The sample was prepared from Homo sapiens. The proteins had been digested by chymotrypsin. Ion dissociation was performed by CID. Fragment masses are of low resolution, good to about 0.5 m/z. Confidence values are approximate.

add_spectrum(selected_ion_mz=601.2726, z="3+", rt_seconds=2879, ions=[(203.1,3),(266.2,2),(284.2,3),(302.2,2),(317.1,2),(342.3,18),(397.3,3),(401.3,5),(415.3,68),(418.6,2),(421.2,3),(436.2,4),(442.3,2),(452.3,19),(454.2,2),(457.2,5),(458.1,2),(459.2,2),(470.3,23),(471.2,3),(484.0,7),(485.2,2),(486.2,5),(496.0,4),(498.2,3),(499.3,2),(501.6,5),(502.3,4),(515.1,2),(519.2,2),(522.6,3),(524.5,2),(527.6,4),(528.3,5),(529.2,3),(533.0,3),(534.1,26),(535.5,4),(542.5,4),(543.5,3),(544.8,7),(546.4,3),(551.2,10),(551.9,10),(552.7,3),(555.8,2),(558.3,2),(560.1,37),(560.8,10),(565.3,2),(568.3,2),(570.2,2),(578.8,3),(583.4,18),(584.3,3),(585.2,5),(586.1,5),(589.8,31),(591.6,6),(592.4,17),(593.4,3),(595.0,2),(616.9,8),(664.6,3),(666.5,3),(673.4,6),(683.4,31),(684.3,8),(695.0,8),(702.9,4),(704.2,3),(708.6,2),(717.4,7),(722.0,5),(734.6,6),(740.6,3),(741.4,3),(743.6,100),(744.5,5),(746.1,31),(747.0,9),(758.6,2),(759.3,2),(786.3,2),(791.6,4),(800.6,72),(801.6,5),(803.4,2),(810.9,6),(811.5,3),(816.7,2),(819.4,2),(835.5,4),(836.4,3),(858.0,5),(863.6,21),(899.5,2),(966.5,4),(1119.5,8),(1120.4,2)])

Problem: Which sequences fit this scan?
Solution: SDNPGVHEPGEPEFKY
Confidence: 99%

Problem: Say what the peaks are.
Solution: 203.1 b(2) | 317.1 b(3) | 342.3 y(5)++ | 457.2 y(3) | 458.1 y(3) iso1 | 534.1 y(14)+++ | 551.2 b(11)-H2O++ | 560.1 b(11)++ | 570.2 b(6) | 683.4 y(5) | 684.3 y(5) iso1 | 695.0 y(12)++ | 743.6 y(13)++ | 800.6 y(14)++ | 966.5 y(8) | 1119.5 b(11) | 1120.4 b(11) iso1

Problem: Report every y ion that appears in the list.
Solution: y3, y5, y8, y12, y13 and y14.